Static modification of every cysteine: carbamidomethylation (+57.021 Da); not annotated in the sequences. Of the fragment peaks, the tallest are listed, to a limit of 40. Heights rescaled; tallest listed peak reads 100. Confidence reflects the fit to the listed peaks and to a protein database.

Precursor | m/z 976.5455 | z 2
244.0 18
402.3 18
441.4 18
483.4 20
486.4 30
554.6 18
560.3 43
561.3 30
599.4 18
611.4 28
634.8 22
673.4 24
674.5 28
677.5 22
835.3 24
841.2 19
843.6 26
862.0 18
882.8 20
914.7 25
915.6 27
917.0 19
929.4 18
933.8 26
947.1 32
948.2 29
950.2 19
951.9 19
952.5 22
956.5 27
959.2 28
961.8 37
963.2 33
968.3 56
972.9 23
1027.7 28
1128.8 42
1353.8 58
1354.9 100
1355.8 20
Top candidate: GLLDAEPQTLAAVIGTVQR [confident]
Mods: none
Calculated mass: 1951.0738 Da
Share of listed intensity explained: 33%
Source protein: HIT family protein (BK022_20200, A0A1S1P5V0)
Organism: Methylorubrum extorquens
Residues whose order the peaks leave open: G1-L3, D4-E6, P7-Q8, A12-V13, G15-T16, V17-R19
Labelled peaks: 402.3 (y3); 486.4 (y4-NH3); 560.3 (y5); 599.4 (b6); 673.4 (y6); 677.5 (y13++); 835.3 (y16++); 843.6 (y8); 882.8 (y17-H2O++); 914.7 (y9); 1027.7 (y10); 1128.8 (y11); 1353.8 (y13)

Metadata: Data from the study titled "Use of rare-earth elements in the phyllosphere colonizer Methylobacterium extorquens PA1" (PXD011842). The sample under study is from Methylorubrum extorquens PA1. Recorded for this sample: strain: PA1; material: bacterial cells; setting: in planta (Arabidopsis thaliana phyllosphere). The proteins had been digested by trypsin. The spectra come from Orbitrap Fusion, and fragmentation was by HCD. MS2 resolution: low (0.5 m/z tolerance).